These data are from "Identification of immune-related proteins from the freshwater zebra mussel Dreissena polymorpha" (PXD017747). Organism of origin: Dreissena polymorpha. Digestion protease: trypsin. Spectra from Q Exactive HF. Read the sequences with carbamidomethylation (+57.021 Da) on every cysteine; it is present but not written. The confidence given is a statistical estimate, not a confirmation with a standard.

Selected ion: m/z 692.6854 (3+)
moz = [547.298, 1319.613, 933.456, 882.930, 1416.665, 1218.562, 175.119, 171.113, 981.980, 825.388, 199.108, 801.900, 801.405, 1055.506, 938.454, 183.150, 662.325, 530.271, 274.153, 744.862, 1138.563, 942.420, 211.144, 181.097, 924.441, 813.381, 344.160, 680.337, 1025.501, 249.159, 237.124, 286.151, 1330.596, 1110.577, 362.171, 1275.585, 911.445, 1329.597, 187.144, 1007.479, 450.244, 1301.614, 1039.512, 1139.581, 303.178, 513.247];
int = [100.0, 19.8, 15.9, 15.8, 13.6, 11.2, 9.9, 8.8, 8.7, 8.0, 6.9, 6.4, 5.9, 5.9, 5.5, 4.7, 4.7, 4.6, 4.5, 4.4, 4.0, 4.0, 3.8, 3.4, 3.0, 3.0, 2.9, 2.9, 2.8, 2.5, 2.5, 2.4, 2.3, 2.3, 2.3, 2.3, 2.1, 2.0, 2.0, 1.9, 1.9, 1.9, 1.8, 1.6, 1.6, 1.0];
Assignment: IPTYLEQGLTLYDPFQR with a sodium ion in place of a proton (+21.982 Da) (unlocalised)
Reliability: fairly confident, 90%
Protein match: Uncharacterized protein (DPMN_153678, A0A9D4FMS7); Protein positions: 140-156; Precursor neutral mass: 2075.034 Da
Fragment ions: 175.119 (y1 +R) | 303.178 (y2 +Q) | 450.244 (y3 +F) | 547.298 (y4 +P) | 274.153 (y4(2+)) | 662.325 (y5 +D) | 825.388 (y6 +Y) | 1039.512 (y8 +TL) | 744.862 (y12(2+)) | 801.405 (y13(2+) +L) | 882.930 (y14(2+) +Y) | 933.456 (y15(2+) +T) | 981.980 (y16(2+) +P) | 211.144 (b2 +IP) | 924.441 (b8) | 286.151 (y2-NH3) | 530.271 (y4-NH3) | 183.150 (a2) | 171.113 (internal-GL) | 181.097 (internal-PT-H2O) | 199.108 (internal-PT) | 344.160 (internal-PTY-H2O) | 362.171 (internal-PTY) | 801.900 (y13(2+) 13C)